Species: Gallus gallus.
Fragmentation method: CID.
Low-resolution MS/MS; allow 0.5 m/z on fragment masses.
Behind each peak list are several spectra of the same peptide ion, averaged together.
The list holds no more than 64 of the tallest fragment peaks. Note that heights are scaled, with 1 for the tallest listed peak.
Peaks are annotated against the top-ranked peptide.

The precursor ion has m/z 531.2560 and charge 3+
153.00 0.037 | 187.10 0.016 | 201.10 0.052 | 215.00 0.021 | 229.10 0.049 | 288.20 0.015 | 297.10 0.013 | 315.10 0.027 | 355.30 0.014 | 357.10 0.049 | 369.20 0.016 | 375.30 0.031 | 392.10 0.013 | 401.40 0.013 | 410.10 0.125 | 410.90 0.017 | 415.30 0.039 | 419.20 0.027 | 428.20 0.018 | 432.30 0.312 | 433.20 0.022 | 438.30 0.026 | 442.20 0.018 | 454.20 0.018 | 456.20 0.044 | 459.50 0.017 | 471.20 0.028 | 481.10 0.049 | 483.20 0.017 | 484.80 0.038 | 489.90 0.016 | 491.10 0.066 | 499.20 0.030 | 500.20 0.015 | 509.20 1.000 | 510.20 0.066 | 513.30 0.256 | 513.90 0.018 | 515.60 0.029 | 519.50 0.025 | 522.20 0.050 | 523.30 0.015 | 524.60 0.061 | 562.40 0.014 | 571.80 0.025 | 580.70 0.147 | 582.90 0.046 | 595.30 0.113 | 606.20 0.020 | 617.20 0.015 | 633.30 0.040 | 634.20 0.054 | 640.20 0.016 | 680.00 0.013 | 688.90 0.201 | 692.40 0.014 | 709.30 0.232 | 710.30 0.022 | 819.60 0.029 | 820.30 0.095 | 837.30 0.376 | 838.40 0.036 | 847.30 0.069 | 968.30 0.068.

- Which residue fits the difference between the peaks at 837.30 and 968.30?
  They sit 131.00 apart, and that matches methionine (M) (residue mass 131.04).

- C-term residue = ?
  It is arginine (R).

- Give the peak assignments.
  375.30 -> y_3 +SLR, 432.30 -> y_4 +G, 595.30 -> y_5 +Y, 709.30 -> y_6 +N, 837.30 -> y_7 +Q, 419.20 -> y_7++, 968.30 -> y_8 +M, 484.80 -> y_8++, 582.90 -> y_10++ +VP, 688.90 -> y_12++ +PD, 580.70 -> b_11++, 357.10 -> y_3-H2O, 820.30 -> y_7-NH3, 509.20 -> b_6-H2O, 571.80 -> b_11-H2O++, 410.10 -> b_5-H2O or y_7-H2O++, 510.20 -> b_6-H2O isotope, 710.30 -> y_6 isotope, 838.40 -> y_7 isotope

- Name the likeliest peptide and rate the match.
  GSAPDVPMQNYGSLR - confident, 99%

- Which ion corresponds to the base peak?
  m/z 509.20: b_6-H2O, the first 6 residues (GSAPDV), charge 1+ after loss of water.

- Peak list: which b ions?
  b11.

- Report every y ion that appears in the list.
  y3, y4, y5, y6, y7, y8, y10 and y12.